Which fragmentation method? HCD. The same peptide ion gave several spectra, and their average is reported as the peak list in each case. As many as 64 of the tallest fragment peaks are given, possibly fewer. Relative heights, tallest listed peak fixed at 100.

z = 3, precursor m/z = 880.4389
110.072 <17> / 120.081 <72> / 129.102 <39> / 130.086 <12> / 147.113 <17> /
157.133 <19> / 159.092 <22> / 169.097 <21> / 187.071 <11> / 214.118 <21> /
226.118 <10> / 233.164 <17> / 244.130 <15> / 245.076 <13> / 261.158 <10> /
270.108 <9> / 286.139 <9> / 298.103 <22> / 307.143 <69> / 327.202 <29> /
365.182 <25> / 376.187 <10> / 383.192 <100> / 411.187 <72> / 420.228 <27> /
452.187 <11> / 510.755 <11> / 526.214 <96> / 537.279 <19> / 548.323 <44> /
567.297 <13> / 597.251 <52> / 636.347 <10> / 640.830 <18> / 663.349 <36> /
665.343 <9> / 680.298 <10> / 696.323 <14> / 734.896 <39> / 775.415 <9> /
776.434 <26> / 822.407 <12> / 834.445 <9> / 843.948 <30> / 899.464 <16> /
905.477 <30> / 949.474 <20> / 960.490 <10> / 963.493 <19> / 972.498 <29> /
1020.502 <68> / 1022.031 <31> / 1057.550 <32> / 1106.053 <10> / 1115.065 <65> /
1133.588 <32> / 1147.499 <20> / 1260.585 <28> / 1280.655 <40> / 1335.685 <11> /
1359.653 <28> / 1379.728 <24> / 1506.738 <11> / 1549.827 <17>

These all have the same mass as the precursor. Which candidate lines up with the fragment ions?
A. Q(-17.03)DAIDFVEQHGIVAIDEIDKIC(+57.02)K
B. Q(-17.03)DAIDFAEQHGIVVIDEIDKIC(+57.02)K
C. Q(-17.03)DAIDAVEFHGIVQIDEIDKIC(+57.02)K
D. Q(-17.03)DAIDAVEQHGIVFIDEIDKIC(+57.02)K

D

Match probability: 99%
Assignments:
110.072: imm(H)
120.081: imm(F)
129.102: y1-H2O
130.086: y1-NH3
147.113: y1
187.071: int. DA
233.164: int. FI-CO
244.130: int. DK
245.076: int. DE
261.158: int. FI
270.108: a3
286.139: int. DAV
298.103: b3
307.143: y2
376.187: int. FID
383.192: a4
411.187: b4
420.228: y3
452.187: int. EQHG
510.755: y8 2+
526.214: b5
548.323: y4
567.297: y9 2+
597.251: b6
640.830: y10 2+
663.349: y5
696.323: b7
775.415: y13 2+
776.434: y6
843.948: y14 2+
899.464: y15-NH3 2+
905.477: y7
963.493: y16-H2O 2+
972.498: y16 2+
1020.502: y8
1022.031: y17 2+
1057.550: y18 2+
1106.053: y19-H2O 2+
1115.065: y19 2+
1133.588: y9
1147.499: b11
1260.585: b12
1280.655: y10
1359.653: b13
1379.728: y11
1549.827: y13